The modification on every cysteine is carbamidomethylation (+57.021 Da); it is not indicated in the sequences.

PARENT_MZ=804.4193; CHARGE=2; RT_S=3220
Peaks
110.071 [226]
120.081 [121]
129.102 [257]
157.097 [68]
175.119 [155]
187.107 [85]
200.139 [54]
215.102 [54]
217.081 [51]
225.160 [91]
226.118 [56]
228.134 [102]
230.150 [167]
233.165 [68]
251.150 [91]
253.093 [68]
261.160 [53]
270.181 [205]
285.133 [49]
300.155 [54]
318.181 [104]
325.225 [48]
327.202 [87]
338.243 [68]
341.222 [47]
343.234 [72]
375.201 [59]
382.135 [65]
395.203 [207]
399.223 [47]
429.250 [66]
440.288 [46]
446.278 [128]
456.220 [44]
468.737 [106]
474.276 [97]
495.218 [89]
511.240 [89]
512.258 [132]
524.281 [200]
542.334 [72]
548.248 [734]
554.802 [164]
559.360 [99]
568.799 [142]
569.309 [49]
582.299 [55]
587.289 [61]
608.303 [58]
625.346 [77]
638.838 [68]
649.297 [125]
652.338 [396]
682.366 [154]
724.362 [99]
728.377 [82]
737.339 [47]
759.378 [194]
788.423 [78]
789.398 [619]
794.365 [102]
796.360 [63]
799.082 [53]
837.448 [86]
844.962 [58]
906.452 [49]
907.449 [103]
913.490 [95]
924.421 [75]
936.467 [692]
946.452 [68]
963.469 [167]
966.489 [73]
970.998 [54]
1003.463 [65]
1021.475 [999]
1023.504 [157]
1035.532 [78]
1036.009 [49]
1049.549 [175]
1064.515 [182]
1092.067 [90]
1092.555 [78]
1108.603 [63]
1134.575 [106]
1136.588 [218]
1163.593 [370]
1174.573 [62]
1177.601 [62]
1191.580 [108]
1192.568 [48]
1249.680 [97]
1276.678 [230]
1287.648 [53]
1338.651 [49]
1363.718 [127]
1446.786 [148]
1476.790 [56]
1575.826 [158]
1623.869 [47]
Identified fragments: y5 548.248, y6 649.297, y7 796.360, y9 924.421, y10 1021.475, y10++ 511.240, y12 1191.580, y13 1338.651, b2 157.097, b3 270.181, b5 474.276, y10-H2O 1003.463, y12-H2O++ 587.289, a2 129.102, a5 446.278, internal-PGA 226.118, internal-LFG 318.181, F immonium 120.081
Suggested sequence: GVLFGLPGAFTPGCSK (confidence 99%)
PTMs: only the fixed ones
Elemental formula: C74H114N18O20S
Monoisotopic mass: 1606.8177 Da
Explained intensity: 26%
Bonds covered: 9 of 15
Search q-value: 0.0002
Organism: Bos taurus
Stretches of unproven order: G1-V2, G8-A9, P12-K16

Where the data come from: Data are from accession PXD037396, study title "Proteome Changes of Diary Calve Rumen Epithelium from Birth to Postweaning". The sample derives from Bos taurus. Sample details: strain: Holstein; material: rumen epithelium. Digest: trypsin. The spectra come from Q Exactive HF, and fragmentation was by HCD.